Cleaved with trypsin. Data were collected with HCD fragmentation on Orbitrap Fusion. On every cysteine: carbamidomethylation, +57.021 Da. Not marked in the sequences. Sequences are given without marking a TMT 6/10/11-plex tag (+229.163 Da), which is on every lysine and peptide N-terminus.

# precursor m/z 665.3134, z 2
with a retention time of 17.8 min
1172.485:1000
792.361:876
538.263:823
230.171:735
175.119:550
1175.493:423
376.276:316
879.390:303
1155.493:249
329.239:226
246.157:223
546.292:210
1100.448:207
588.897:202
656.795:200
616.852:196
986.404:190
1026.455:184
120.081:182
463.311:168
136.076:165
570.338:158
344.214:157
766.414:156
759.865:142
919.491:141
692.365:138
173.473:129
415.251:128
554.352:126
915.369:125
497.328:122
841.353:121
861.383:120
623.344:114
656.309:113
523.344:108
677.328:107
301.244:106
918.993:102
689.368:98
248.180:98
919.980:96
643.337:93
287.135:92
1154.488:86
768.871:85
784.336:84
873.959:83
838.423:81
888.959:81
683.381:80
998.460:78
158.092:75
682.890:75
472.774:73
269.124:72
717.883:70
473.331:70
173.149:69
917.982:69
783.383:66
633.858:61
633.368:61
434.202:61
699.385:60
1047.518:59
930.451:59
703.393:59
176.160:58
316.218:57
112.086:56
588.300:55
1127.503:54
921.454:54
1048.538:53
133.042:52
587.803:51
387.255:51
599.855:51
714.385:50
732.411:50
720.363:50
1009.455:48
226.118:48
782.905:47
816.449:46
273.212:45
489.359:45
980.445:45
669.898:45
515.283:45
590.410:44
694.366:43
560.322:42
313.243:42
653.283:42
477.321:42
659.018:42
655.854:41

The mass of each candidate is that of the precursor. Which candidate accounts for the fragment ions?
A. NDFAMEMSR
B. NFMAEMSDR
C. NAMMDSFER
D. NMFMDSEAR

The answer is NAMMDSFER, option C. Matched b and y ions stand at 5 for A, 4 for B, 14 for C and 5 for D.

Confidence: 0.99
Peak assignments: 112.086 [imm R-NH3]; 120.081 [imm F]; 158.092 [y1-NH3]; 175.119 [y1]; 230.171 [intact tag]; 287.135 [y2-NH3]; 316.218 [a1]; 344.214 [b1]; 387.255 [a2]; 415.251 [b2]; 434.202 [y3-NH3]; 538.263 [y4]; 546.292 [b3]; 653.283 [y5]; 656.309 [prec-H2O(2+)]; 656.795 [prec-NH3(2+)]; 677.328 [b4]; 784.336 [y6]; 792.361 [b5]; 861.383 [b6-H2O]; 879.390 [b6]; 915.369 [y7]; 986.404 [y8]; 998.460 [a7]; 1026.455 [b7]; 1127.503 [a8]; 1155.493 [b8]